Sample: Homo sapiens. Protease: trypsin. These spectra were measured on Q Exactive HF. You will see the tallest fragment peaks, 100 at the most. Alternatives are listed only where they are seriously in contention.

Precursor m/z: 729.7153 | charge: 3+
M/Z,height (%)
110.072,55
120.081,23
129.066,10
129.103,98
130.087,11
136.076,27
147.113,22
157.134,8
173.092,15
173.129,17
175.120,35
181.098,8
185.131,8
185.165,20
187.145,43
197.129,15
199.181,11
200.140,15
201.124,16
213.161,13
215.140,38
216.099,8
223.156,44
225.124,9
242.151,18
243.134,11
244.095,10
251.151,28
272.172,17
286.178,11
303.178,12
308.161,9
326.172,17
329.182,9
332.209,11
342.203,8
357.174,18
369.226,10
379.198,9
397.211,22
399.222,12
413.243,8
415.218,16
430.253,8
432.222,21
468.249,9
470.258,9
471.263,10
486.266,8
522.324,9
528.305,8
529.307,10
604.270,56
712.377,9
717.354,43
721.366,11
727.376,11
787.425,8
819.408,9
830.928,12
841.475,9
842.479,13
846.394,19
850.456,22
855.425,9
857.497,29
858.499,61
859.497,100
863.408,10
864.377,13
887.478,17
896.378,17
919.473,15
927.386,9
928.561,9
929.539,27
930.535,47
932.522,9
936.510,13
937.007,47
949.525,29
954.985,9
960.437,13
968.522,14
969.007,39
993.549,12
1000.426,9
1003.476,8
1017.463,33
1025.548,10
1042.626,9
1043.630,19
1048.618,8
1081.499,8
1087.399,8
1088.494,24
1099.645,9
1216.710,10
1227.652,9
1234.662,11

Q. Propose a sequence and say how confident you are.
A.
  AKESLKELSLAGNELGDEGAR, probability 0.99

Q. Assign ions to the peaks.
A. 604.270 -> y6 | 717.354 -> y7 | 175.120 -> y1 | 1017.463 -> y10 | 1088.494 -> y11 | 432.222 -> y4 | 846.394 -> y8 | 200.140 -> b2 | 960.437 -> y9 | 303.178 -> y3 | 727.376 -> b14-NH3++ | 529.307 -> b5 | 329.182 -> b3 | 1000.426 -> y10-NH3 | 1099.645 -> b10